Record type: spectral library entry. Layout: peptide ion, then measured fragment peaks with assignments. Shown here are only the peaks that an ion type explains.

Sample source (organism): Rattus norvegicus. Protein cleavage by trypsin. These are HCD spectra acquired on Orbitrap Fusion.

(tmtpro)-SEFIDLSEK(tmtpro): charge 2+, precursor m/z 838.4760
120.081 13 imm F
305.214 47 intact tag
364.251 10 a1
392.246 27 b1
451.320 100 y1
493.294 11 a2
503.279 8 b2-H2O
521.289 56 b2
562.352 8 y2-H2O
580.363 20 y2
640.363 28 a3
667.395 37 y3
668.357 52 b3
753.446 11 a4
780.479 38 y4
781.441 33 b4
895.505 17 y5
896.469 98 b5
1008.591 7 y6
1009.549 25 b6
1078.566 6 b7-H2O
1096.583 10 b7
1155.652 5 y7
1207.610 6 b8-H2O
1225.626 9 b8
Confidence in the match: 0.99